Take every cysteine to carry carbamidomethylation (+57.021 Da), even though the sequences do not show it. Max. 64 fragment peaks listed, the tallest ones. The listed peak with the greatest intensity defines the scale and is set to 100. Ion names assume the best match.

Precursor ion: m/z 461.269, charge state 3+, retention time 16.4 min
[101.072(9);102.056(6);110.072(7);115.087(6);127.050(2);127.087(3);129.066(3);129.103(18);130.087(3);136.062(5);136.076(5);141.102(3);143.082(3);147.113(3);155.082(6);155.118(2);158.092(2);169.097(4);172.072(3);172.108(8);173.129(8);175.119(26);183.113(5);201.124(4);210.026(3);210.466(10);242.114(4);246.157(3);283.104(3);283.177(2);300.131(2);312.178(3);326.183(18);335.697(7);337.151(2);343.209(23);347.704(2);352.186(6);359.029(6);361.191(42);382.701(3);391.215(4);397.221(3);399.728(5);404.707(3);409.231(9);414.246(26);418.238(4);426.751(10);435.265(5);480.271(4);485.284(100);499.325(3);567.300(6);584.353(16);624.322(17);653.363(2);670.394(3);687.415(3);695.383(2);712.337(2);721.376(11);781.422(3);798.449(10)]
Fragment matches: 175.119: y1, 246.157: y2, 343.209: y3, 172.108: y3++, 414.246: y4, 485.284: y5, 584.353: y6, 129.103: b2++, 499.325: b4, 670.394: b6, 335.697: b6++, 798.449: b7, 399.728: b7++, 158.092: y1-NH3, 326.183: y3-NH3, 397.221: y4-NH3, 695.383: y7-NH3, 653.363: b6-NH3, 781.422: b7-NH3, 391.215: b7-NH3++, 115.087: AA-CO internal, 141.102: AP-CO internal, 143.082: AA internal, 169.097: AP internal, 172.072: GN internal, 300.131: GNQ internal, 101.072: Imm-Q, 102.056: Imm-E
Candidates, best first:
  KKIEGNQVAAPAR, probability 99%
Mods: none
Chemical formula: C59H104N20O18
Share of listed intensity explained: 60%
Cleavages seen: 9 of 12
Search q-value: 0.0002
Order not fixed by the main ion series: I3-E4, G5-N6

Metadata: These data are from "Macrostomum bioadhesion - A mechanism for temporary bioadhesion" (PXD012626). Source organism: Macrostomum lignano. The sample: strain: DV1; material: tail tissue; extract: deglycosylated. The proteins had been digested by trypsin. Acquired on Q Exactive with HCD.